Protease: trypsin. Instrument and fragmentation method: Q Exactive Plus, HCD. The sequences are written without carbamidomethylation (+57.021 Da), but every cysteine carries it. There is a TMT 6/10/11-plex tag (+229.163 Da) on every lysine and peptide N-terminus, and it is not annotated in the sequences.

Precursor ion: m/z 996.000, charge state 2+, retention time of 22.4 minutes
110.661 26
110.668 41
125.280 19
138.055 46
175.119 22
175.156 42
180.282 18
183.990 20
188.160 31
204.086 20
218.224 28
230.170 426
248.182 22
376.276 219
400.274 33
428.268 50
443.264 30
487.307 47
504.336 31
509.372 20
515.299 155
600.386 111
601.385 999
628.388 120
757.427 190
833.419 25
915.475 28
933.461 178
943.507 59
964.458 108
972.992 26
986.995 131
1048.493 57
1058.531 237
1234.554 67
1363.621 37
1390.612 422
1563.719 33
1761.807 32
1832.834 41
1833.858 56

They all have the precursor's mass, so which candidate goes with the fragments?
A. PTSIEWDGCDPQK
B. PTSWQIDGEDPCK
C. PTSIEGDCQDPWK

Selected: A, PTSIEWDGCDPQK. Totals of matched b and y ions: 15 for A, 4 for B and 8 for C.

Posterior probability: 99%
Annotated peaks: 230.17 [tag ion]; 376.28 [y1]; 400.27 [a2]; 428.27 [b2]; 487.31 [a3]; 504.34 [y2]; 515.30 [b3]; 600.39 [a4]; 601.39 [y3]; 628.39 [b4]; 757.43 [b5]; 933.46 [y6]; 943.51 [b6]; 987.00 [prec-H2O++]; 1048.49 [y7]; 1058.53 [b7]; 1234.55 [y8]; 1363.62 [y9]; 1390.61 [b10]; 1563.72 [y11]